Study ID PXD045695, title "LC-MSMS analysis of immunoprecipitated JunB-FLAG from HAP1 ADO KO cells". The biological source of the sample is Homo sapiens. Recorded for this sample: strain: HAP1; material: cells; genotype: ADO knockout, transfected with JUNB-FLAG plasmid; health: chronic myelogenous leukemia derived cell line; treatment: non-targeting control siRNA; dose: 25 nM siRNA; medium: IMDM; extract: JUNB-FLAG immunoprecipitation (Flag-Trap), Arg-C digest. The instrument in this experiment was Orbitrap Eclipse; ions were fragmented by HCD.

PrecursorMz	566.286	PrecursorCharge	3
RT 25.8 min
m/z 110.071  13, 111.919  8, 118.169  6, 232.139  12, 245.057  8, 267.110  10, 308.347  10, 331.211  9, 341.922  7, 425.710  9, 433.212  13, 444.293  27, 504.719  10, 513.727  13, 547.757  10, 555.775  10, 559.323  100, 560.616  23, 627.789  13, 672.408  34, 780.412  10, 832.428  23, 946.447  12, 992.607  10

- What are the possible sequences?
  HEKVQENC[Carbamidomethyl]IDLVGR
Reliability: 0.99

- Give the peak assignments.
  110.07 [immonium H], 232.14 [y2], 267.11 [b2], 331.21 [y3], 433.21 [b7²⁺], 444.29 [y4], 504.72 [b8-NH3²⁺], 559.32 [y5], 560.62 [precursor-NH3³⁺], 672.41 [y6], 832.43 [y7]

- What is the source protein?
  Splicing factor 3B subunit 1 (SF3B1, O75533), residues 1028 to 1041.